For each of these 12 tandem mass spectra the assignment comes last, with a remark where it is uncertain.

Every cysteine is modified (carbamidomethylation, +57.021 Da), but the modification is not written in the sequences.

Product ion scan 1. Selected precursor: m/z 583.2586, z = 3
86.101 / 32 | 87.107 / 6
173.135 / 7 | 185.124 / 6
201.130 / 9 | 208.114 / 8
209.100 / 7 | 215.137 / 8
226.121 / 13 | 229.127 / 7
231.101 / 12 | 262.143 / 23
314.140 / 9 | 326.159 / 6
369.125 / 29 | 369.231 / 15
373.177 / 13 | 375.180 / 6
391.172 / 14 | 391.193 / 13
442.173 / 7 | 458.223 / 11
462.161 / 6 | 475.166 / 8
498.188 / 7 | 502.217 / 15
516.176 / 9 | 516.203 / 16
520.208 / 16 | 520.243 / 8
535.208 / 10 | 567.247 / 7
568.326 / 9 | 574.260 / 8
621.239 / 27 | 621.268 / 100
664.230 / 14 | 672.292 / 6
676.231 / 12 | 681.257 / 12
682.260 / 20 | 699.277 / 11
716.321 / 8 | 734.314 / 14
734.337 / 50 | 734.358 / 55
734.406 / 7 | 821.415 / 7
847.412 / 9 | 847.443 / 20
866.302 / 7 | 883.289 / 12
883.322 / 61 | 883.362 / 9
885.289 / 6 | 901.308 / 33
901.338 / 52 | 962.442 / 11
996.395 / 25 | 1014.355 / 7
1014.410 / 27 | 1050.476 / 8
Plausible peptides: {"QPCPSESDIITEEDK": "90%"}
Molecular formula: C71H114N18O31S
Observed mass: 1746.754 Da
Labelled peaks:
  621.268 y_5
  883.322 b_8-H2O
  734.358 y_6
  901.338 b_8
  369.125 b_3-NH3
  1014.410 b_9
  996.395 b_9-H2O
  262.143 y_2
  847.443 y_7
  682.260 b_6-NH3
  502.217 y_4-H2O
  373.177 y_3-H2O
  226.121 b_2
  681.257 b_6-H2O
  699.277 b_6
  215.137 IT internal
  475.166 TEED internal

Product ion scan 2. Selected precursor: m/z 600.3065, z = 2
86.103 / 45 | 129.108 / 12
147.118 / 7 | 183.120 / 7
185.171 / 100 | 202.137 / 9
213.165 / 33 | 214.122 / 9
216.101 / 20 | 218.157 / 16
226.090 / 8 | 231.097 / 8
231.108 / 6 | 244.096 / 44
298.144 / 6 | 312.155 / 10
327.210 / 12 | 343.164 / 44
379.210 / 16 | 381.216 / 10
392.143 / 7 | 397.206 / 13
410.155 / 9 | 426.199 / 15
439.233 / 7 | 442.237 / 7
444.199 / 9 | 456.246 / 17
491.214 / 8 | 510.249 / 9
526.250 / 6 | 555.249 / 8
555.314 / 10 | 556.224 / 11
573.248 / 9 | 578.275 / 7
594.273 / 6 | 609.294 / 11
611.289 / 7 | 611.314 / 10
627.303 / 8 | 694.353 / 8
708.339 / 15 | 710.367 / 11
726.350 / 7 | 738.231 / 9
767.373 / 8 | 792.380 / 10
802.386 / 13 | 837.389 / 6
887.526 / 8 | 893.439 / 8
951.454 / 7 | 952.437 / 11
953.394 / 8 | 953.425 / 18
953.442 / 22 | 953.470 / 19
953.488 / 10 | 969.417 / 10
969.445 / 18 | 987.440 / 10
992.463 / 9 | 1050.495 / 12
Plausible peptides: {"NEVLHTDIMK": "80%"}
Observed mass: 1198.598 Da
Labelled peaks:
  343.164 b_3
  244.096 b_2
  216.101 a_2
  456.246 b_4
  694.353 b_6
  726.350 y_6-H2O

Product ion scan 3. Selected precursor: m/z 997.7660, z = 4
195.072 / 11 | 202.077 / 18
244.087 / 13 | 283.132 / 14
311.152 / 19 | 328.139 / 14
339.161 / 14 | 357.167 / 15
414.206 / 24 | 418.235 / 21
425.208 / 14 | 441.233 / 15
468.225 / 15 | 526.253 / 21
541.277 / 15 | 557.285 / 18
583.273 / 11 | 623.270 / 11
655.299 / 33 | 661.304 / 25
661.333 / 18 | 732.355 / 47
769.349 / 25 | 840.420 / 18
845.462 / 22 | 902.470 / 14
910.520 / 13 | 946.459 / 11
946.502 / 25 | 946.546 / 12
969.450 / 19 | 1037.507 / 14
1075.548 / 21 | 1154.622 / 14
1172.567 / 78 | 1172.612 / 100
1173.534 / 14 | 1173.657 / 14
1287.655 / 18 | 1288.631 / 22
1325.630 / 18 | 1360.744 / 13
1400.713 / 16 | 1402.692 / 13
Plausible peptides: {"ILSNEPWELENPVLAQTLVEALQLDPETLANETAAR": "90%"}
Molecular formula: C176H283N45O60
Observed mass: 3987.035 Da
Labelled peaks:
  1172.612 y_11
  732.355 y_7
  769.349 PWELEN internal
  946.502 y_9
  845.462 y_8
  418.235 y_4
  1075.548 y_10
  969.450 b_8
  1325.630 b_11
  840.420 b_7
  557.285 b_5
  661.333 y_6
  1400.713 y_13
  441.233 PETL internal

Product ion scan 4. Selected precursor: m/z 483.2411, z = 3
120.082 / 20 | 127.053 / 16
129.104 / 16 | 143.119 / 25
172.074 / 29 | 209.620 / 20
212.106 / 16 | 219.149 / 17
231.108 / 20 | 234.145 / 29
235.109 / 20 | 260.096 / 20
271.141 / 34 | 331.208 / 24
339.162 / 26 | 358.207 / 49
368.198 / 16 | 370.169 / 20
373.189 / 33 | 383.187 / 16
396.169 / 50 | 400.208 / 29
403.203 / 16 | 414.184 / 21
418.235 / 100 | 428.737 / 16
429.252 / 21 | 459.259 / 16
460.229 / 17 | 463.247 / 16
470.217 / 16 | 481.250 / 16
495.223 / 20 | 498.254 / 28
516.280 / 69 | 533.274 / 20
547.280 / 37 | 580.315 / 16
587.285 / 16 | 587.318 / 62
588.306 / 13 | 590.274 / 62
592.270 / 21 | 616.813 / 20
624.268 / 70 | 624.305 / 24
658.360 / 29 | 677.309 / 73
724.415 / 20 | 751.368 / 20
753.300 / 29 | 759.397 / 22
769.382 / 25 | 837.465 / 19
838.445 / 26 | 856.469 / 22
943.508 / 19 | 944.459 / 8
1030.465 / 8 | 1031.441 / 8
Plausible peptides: {"GNVFSSPTAAGTPNK": "99%"}
Molecular formula: C62H98N18O22
Observed mass: 1446.701 Da
Labelled peaks:
  516.280 y_5
  587.318 y_6
  358.207 y_3
  271.141 b_3
  172.074 b_2
  658.360 y_7
  838.445 y_9-H2O
  856.469 y_9
  759.397 y_8
  592.270 b_6
  120.082 immonium F
  459.259 y_4
  463.247 y_10-H2O^2
  129.104 y_1-H2O
  428.737 y_9^2

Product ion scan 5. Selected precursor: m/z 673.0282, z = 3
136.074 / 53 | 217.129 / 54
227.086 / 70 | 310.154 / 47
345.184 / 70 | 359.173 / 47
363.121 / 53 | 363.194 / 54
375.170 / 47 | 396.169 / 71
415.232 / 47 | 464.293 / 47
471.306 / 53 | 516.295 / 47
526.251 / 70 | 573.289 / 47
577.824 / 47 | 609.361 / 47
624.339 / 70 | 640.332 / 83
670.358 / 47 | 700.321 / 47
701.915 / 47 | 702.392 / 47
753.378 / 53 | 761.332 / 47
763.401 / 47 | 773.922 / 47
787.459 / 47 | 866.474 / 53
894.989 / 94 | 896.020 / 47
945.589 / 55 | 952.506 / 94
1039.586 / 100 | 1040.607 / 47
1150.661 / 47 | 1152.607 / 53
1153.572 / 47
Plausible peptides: {"LDTDGIHLLSSLLLYESK": "90%"}
Molecular formula: C91H149N21O30
Observed mass: 2016.063 Da
Labelled peaks:
  1039.586 y_9
  894.989 y_16^2
  952.506 y_17^2
  345.184 y_3-H2O
  526.251 y_4
  624.339 b_12-H2O^2
  363.194 y_3
  136.074 immonium Y
  1152.607 b_11
  701.915 y_12^2

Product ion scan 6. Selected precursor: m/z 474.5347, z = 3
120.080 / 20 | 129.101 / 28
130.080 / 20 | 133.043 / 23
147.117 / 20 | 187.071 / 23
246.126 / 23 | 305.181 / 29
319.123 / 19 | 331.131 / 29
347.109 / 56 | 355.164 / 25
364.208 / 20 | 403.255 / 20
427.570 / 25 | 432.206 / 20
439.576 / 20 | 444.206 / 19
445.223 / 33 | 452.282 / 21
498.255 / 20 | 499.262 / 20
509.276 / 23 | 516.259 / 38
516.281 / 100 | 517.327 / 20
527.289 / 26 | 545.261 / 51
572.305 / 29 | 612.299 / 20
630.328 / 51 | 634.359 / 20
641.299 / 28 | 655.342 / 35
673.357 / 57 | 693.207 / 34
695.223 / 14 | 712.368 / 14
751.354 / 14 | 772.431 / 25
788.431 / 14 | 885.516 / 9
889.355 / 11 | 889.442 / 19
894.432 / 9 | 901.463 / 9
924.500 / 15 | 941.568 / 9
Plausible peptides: {"GECWCVNPNTGK": "99%"}
Molecular formula: C58H88N18O20S2
Observed mass: 1420.582 Da
Labelled peaks:
  516.281 y_5
  347.109 b_3
  630.328 y_6
  693.207 b_5
  305.181 y_3
  133.043 immonium C(cam)
  187.071 b_2
  612.299 y_6-H2O
  712.368 y_7-NH3

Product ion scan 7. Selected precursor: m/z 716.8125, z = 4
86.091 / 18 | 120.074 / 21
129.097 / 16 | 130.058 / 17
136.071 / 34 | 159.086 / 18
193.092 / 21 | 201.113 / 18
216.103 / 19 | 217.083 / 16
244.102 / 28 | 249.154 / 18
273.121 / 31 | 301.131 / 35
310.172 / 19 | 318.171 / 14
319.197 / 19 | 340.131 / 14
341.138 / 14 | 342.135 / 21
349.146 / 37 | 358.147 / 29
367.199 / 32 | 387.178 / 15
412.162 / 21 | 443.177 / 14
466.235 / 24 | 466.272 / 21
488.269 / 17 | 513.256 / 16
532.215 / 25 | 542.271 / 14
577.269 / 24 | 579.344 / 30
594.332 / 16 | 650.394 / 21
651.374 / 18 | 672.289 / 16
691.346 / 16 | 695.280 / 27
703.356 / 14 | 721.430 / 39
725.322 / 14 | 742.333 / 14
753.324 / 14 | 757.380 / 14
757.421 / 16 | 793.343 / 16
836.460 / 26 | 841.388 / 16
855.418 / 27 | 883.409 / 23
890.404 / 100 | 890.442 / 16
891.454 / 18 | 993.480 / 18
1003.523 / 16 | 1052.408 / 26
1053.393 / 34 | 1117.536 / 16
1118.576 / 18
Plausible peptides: {"MAGWNAYIDNLM(+15.99)ADGTCQDAAIVGYK": "45%", "M(+15.99)AGWNAYIDNLMADGTCQDAAIVGYK": "40%"}
The fragments leave the site open.
Observed mass: 2863.221 Da
Labelled peaks, taking the likeliest candidate:
  890.404 b_8-NH3
  721.430 y_7
  367.199 y_3
  579.344 y_5
  836.460 y_8
  650.394 y_6
  466.272 y_4
  310.172 y_2
  1117.536 y_20^2

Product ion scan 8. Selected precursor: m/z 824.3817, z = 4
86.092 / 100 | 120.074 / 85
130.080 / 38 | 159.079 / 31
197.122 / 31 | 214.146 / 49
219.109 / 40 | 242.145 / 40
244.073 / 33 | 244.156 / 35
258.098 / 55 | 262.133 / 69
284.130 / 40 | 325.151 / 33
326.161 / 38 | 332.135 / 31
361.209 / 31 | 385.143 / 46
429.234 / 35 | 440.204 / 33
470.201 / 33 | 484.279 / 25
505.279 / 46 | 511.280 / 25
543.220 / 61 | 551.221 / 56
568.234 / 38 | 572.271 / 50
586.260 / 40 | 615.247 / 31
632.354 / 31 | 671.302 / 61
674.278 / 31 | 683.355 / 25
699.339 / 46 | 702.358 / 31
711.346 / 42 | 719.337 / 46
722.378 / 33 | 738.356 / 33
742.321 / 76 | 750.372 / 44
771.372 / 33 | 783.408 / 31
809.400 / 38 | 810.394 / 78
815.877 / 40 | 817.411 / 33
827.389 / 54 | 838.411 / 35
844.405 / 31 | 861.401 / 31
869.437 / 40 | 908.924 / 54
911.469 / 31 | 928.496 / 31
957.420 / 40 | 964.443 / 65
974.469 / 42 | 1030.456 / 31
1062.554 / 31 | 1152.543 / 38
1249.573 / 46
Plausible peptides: {"QICPSLAGFQFTQWDSETHNESVSALVDK": "90%"}
Molecular formula: C144H216N38O49S
Observed mass: 3293.498 Da
Labelled peaks:
  262.133 y_2
  964.443 y_17-NH3^2
  827.389 b_8
  908.924 y_16^2
  699.339 b_6
  1249.573 b_11
  974.469 b_9
  586.260 b_5
  242.145 b_2
  815.877 y_15^2
  809.400 b_8-H2O
  361.209 y_3
  632.354 y_6

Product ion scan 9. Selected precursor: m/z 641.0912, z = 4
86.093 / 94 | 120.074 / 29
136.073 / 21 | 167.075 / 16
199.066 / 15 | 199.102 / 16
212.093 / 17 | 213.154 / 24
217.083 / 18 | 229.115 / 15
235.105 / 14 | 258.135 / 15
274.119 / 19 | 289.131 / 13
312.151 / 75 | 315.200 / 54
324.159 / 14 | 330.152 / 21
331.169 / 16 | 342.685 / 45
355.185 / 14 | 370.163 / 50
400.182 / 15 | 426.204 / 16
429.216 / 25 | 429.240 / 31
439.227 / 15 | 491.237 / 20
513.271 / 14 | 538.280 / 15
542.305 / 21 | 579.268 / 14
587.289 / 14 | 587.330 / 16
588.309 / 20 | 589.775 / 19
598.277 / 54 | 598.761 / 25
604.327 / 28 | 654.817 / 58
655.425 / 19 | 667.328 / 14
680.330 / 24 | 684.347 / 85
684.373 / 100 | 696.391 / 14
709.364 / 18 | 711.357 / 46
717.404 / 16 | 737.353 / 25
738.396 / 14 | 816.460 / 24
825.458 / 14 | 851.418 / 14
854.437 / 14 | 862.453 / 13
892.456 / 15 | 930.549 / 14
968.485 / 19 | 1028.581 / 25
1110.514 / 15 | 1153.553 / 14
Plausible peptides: {"RENISHNTQDILIPNVLLSQEK": "90%"}
Molecular formula: C110H185N33O37
Observed mass: 2560.336 Da
Labelled peaks:
  654.817 b_11^2
  598.277 b_10^2
  711.357 b_12^2
  604.327 y_5
  491.237 y_4
  589.775 b_10-NH3^2
  426.204 b_7^2
  717.404 y_6
  513.271 b_4
  851.418 b_7

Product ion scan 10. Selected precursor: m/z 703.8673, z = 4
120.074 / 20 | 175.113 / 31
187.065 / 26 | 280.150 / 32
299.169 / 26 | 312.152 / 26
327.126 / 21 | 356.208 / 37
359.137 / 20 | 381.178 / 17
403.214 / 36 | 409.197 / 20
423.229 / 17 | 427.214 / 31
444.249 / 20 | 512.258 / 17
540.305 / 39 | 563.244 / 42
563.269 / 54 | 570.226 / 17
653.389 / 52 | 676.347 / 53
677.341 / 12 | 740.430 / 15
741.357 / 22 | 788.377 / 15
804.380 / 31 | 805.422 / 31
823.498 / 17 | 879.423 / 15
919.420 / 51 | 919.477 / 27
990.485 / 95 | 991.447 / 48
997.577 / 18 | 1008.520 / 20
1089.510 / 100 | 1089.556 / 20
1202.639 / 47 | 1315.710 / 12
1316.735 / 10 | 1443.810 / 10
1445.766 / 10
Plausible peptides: {"GEGTGVLGSLSLPLSELLVADQLCLDR": "90%"}
Molecular formula: C121H206N32O42S
Observed mass: 2811.440 Da
Labelled peaks:
  990.485 y_8
  563.269 y_4
  676.347 y_5
  1202.639 y_10
  327.126 b_4-H2O
  1089.556 y_9
  1315.710 y_11

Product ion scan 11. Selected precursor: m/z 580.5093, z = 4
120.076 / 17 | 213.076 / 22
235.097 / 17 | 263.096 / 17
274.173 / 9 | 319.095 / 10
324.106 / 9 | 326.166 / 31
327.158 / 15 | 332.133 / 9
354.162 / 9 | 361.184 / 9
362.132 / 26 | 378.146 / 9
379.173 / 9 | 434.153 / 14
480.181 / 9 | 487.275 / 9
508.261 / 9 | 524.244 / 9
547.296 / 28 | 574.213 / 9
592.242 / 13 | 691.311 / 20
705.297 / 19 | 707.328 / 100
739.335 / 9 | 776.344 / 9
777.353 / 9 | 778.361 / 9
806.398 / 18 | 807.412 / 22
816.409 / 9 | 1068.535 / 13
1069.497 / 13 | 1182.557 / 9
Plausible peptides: {"YSEPDLAVDFDNFVCCLVR": "90%"}
Molecular formula: C102H151N25O33S2
Observed mass: 2318.008 Da
Labelled peaks:
  707.328 y_5
  547.296 y_4
  362.132 b_3-H2O
  705.297 b_6
  806.398 y_6
  434.153 CCL internal
  1069.497 y_18-H2O^2
  361.184 NFV internal
  354.162 y_5^2
  574.213 b_5-H2O
  776.344 b_7
  777.353 b_7 M+1
  778.361 b_7 M+2
  1182.557 y_9

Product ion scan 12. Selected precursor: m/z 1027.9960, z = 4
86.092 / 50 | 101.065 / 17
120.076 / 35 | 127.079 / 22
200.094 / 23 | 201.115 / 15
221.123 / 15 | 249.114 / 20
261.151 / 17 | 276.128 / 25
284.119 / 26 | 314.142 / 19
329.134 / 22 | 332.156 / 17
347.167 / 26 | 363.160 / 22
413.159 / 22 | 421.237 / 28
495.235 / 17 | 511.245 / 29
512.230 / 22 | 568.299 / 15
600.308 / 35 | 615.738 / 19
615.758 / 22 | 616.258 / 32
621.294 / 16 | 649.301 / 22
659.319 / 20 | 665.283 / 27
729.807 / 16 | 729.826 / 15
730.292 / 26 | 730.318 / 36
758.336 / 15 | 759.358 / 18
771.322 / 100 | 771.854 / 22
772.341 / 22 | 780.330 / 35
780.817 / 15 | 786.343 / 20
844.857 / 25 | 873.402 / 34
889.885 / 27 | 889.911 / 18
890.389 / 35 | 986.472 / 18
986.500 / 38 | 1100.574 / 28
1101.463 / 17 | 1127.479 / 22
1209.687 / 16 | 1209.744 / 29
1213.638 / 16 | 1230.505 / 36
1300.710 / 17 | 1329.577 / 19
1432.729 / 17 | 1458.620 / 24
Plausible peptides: {"(+42.01)-PEEVHHGEEEVETFAFQAEIAQLM(+15.99)SLIINTFYSNK": "30%", "(+42.01)-PEEVHH(+15.99)GEEEVETFAFQAEIAQLMSLIINTFYSNK": "10%", "(+42.01)-PEEVH(+15.99)HGEEEVETFAFQAEIAQLMSLIINTFYSNK": "10%", "(+42.01)-P(+15.99)EEVHHGEEEVETFAFQAEIAQLMSLIINTFYSNK": "5%"}
The fragments leave the site open.
Observed mass: 4107.955 Da
Labelled peaks, taking the likeliest candidate:
  771.322 b_6
  986.500 y_8
  873.402 y_7
  616.258 b_5-H2O
  511.245 y_4
  1100.574 y_19^2
  759.358 y_6
  261.151 y_2

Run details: The sample was obtained from Homo sapiens. Deep one-shot shotgun proteome profiling of a human induced pluripotent stem cell line using a two-meter monolithic silica C18 capillary column without prefractionation. Measurements were done in triplicate to build a customized protein database; there are no experimental groups. Tryptic digest of 4 µg cell lysate injected directly onto a 2 m, 100 µm i.d. monolithic silica C18 capillary column; 8 h gradient at 500 nL/min; TripleTOF 5600; triplicate measurements. Peptides were generated by digestion with trypsin. For these measurements the instrument was TripleTOF 5600.